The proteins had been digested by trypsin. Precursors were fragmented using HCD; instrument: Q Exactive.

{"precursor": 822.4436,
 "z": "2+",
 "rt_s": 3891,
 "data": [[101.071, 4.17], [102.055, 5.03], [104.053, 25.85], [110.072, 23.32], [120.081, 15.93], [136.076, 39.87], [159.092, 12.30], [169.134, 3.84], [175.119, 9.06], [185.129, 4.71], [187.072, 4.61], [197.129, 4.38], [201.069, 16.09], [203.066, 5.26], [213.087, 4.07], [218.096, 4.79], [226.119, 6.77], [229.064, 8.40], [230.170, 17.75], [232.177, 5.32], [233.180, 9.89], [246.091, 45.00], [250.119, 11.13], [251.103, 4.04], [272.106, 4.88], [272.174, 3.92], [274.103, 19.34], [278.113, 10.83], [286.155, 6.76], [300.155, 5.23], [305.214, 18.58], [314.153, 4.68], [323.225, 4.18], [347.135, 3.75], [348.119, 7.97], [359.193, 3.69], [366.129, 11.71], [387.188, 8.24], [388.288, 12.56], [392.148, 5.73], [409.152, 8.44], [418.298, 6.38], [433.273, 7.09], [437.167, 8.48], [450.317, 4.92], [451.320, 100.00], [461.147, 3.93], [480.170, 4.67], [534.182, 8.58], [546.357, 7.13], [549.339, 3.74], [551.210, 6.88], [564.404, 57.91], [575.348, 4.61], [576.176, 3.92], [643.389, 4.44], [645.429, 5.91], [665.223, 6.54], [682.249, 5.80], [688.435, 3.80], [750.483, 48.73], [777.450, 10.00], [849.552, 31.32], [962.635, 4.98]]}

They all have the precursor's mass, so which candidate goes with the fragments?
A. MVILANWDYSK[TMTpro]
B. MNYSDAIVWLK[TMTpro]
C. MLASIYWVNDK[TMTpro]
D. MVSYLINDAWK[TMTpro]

B = MNYSDAIVWLK[TMTpro].

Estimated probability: 99%
Ion assignments:
104.053  immonium M
136.076  immonium Y
159.092  immonium W
185.129  internal AI
187.072  internal DA
203.066  internal SD
218.096  a2+
229.064  b2-NH3+
246.091  b2+
250.119  internal NY-CO
251.103  internal YS
274.103  internal SDA
278.113  internal NY
286.155  internal VW
300.155  internal DAI
305.214  cleaved tag
348.119  internal YSD-H2O
366.129  internal YSD
387.188  internal SDAI
409.152  b3+
437.167  internal YSDA
451.320  y1+
480.170  internal NYSD
564.404  y2+
665.223  b6-NH3+
682.249  b6+
750.483  y3+
849.552  y4+
962.635  y5+